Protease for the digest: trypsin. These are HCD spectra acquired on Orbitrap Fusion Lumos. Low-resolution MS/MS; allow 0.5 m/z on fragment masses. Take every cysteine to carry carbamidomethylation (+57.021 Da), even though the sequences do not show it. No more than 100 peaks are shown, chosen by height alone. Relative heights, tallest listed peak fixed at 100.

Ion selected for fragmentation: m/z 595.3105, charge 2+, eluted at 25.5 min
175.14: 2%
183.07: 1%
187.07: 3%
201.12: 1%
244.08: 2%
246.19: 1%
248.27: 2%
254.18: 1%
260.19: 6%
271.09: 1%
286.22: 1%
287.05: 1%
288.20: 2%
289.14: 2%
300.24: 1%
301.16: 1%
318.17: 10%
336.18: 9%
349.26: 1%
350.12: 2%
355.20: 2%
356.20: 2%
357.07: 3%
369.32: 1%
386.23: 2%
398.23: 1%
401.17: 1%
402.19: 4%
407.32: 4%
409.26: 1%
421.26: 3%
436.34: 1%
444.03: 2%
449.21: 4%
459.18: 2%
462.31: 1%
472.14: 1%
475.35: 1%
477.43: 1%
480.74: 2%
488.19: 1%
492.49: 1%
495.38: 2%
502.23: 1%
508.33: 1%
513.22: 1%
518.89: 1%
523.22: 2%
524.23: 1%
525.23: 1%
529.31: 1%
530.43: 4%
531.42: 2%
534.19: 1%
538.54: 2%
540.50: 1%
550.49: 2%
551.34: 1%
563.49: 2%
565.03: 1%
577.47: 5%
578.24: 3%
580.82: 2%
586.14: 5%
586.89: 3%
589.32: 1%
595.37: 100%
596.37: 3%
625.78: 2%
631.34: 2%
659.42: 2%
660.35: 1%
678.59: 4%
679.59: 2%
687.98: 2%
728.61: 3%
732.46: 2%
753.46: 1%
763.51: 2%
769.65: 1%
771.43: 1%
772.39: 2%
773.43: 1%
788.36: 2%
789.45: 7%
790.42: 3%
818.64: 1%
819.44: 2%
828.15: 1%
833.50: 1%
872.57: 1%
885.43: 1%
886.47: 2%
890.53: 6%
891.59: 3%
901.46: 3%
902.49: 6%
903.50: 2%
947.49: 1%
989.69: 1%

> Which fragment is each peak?
175.14 -> y1; 288.20 -> y2; 402.19 -> y4; 530.43 -> y5; 631.34 -> y6; 732.46 -> y7; 789.45 -> y8; 890.53 -> y9; 187.07 -> b2; 300.24 -> b3; 401.17 -> b4; 788.36 -> b8; 902.49 -> b10; 772.39 -> y8-NH3; 885.43 -> b10-NH3; 586.14 -> precursor-H2O++; 531.42 -> y5 iso1; 790.42 -> y8 iso1; 891.59 -> y9 iso1; 903.50 -> b10 iso1

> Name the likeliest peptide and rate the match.
GEITGTTQGGLR
Conf.: confident, 99%
Other possibilities: none in contention

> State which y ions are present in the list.
y1, y2, y4, y5, y6, y7, y8 and y9.